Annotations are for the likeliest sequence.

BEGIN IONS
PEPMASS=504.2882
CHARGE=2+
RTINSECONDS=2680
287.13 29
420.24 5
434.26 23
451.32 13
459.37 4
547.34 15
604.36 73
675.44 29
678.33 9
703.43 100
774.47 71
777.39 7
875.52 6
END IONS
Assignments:
ion	m/z
b1	434.26
b2	547.34
b3	604.36
b4	703.43
b5	774.47
b6	875.52
y3-H2O	287.13
a4	675.44
Proposed peptide: [TMTpro]-ELGVATN
Chance of being right: 99%
Error: -0.1 ppm
Backbone bonds with an ion: 6 of 6
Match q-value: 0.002
Protein's organism: Homo sapiens
Neutral mass: 1006.562 Da
Residues whose order the peaks leave open: none

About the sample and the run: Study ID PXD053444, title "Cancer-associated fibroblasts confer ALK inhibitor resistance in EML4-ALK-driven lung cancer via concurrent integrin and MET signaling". The sample analysed here came from Homo sapiens. The sample: run type: fraction series; extract: whole proteome (no phospho-enrichment); tmt channels: vehicle (DMSO) or ALK inhibitor (AL1), monoculture or coculture with fibroblasts, 4 replicates each; fraction: 07. Proteolytic enzyme: trypsin. MS instrument: Q Exactive.